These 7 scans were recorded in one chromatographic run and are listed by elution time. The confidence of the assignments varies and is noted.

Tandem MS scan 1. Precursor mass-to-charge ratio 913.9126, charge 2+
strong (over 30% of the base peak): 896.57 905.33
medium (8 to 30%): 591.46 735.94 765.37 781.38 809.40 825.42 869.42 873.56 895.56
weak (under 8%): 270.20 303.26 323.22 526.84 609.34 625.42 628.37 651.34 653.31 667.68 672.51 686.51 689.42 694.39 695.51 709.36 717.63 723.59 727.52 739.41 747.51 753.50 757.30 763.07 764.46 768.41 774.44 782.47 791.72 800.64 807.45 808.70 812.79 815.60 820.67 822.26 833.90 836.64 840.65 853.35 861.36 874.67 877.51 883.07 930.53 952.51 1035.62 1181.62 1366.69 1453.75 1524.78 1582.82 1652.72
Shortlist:
1) QVESSDEYAETREQR (85%)
PTMs: none
Elemental formula: C73H115N23O32
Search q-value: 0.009
Neutral mass: 1825.811 Da
Order taken from the database: Q1-E3, S4-D6, Y8-E10, T11-E13
Assigned peaks: 303.26 = y2 | 526.84 = y8(2+) | 591.46 = y9(2+) | 628.37 = b6-H2O | 689.42 = y5 | 735.94 = y12(2+) | 757.30 = b7-H2O | 905.33 = p-H2O(2+) | 1035.62 = y8-NH3 | 1181.62 = y9 | 1366.69 = y11-NH3 | 1453.75 = y12-NH3 | 1524.78 = b13 | 1652.72 = b14

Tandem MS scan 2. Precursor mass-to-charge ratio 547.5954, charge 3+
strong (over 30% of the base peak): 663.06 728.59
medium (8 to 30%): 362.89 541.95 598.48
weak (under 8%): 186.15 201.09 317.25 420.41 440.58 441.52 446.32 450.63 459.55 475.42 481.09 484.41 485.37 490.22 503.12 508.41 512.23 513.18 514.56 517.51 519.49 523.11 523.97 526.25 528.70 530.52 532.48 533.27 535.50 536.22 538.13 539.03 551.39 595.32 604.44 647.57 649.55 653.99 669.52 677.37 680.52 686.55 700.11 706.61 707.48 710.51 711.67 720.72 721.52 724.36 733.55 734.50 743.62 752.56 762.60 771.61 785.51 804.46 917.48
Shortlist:
1) GKMEVQEDERYTR (95%)
PTMs: none
Elemental formula: C67H109N21O25S
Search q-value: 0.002
Neutral mass: 1639.764 Da
Order taken from the database: G1-K2, V5-D8, R10-R13
Assigned peaks: 186.15 = b2 | 362.89 = y5(2+) | 446.32 = b4 | 523.97 = b9(2+) | 541.95 = p-H2O(3+) | 595.32 = y4 | 598.48 = y9(2+) | 663.06 = y10(2+) | 724.36 = y5 | 728.59 = y11(2+) | 917.48 = b8

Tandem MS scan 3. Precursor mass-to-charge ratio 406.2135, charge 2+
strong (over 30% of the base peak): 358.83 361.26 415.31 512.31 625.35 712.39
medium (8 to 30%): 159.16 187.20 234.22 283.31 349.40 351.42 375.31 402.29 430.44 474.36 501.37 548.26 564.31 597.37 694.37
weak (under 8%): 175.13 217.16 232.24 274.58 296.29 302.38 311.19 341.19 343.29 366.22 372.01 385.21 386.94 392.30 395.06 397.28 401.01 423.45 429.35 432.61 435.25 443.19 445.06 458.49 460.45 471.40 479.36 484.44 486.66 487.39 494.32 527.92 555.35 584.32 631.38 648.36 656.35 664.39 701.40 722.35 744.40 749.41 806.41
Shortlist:
1) VSIYDSK (90%)
PTMs: none
Elemental formula: C36H58N8O13
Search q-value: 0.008
Neutral mass: 810.412 Da
Order taken from the database: S6-K7
Assigned peaks: 159.16 = a2 | 187.20 = b2 | 217.16 = y2-NH3 | 234.22 = y2 | 349.40 = y3 | 494.32 = y4-H2O | 512.31 = y4 | 625.35 = y5 | 694.37 = y6-H2O | 712.39 = y6

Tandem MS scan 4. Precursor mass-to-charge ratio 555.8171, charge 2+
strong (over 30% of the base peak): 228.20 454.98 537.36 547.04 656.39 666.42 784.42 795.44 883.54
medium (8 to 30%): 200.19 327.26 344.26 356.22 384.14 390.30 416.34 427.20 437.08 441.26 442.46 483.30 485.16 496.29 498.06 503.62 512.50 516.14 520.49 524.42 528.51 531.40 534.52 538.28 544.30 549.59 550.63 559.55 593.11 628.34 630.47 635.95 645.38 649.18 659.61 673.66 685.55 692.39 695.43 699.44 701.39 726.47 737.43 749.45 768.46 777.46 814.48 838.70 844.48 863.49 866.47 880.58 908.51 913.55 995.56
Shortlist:
1) VQVQPVSPTR (60%)
Neutral mass: 1109.620 Da
Assigned peaks: 200.19 = a2 | 228.20 = b2 | 327.26 = b3 | 356.22 = y3-NH3 | 427.20 = a4 | 442.46 = y8(2+) | 547.04 = p-H2O(2+) | 656.39 = y6 | 784.42 = y7 | 866.47 = y8-NH3 | 883.54 = y8

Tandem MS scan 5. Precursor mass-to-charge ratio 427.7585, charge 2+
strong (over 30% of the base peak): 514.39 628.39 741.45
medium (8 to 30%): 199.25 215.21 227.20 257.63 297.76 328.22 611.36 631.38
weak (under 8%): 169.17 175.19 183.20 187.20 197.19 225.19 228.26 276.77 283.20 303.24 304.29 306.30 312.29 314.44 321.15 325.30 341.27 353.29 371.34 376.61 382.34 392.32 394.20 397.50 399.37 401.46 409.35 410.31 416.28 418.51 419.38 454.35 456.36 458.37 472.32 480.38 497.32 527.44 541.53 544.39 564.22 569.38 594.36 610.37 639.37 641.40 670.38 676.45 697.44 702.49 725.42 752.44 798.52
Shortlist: no confident match
Neutral mass: 853.502 Da

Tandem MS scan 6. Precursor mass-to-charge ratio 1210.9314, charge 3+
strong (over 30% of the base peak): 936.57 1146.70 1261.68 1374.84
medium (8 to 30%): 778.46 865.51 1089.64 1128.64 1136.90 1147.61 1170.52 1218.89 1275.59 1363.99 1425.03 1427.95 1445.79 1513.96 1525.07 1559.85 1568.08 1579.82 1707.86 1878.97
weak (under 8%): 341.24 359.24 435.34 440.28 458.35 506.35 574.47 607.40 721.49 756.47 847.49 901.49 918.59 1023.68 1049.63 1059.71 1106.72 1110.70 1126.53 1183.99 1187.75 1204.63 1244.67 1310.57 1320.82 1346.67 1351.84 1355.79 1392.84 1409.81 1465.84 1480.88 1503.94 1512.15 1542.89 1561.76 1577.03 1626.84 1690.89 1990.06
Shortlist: none found
Neutral mass: 3629.772 Da

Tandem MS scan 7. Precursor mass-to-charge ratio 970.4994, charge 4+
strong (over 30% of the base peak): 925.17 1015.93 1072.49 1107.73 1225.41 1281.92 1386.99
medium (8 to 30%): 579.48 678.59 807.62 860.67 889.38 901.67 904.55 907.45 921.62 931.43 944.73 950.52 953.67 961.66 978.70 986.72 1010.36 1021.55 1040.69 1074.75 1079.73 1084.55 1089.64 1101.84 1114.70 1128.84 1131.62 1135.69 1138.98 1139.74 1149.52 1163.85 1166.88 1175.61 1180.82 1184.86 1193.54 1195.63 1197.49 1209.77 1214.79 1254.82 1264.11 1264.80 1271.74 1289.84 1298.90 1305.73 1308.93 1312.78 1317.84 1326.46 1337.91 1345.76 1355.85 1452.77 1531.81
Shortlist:
1) RPLIVVENGEPLLGDEEIEALERGDVEFEDLVER (98%)
PTMs: none
Elemental formula: C169H272N44O60
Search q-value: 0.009
Neutral mass: 3877.968 Da
Order taken from the database: R1-V5, P11-L12, G14-E16, E19-D25, V26-E27, F28-R34
Assigned peaks: 579.48 = b5 | 678.59 = b6 | 807.62 = b7 | 904.55 = b8-NH3 | 907.45 = y7 | 921.62 = b8 | 925.17 = y24(3+) | 931.43 = b17(2+) | 953.67 = y16(2+) | 961.66 = b9-NH3 | 978.70 = b9 | 1010.36 = y17(2+) | 1074.75 = y18(2+) | 1089.64 = b10-H2O | 1107.73 = b10 | 1135.69 = y9 | 1225.41 = y21(2+) | 1281.92 = y22(2+) | 1317.84 = b12 | 1386.99 = y24(2+)

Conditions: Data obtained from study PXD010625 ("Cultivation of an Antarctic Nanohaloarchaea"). Cell pellet bead-beaten in RIPA buffer; proteins separated on 3-8% Tris-acetate gel, silver-stained, sliced by size range, reduced, alkylated, trypsin-digested in gel; nanoLC-MS/MS on Orbitrap Fusion Lumos. Sample conditions: run type: fraction series; organism: Candidatus Nanohaloarchaeum antarcticus with Halorubrum lacusprofundi (enrichment co-culture); material: cells (whole cell protein extract); extract: SDS-PAGE gel slice, in-gel trypsin digest; fraction: gel slice 52-95 kDa. The proteins had been digested by trypsin. Mass spectrometer used: Orbitrap Fusion Lumos. MS2 resolution: low (0.5 m/z tolerance).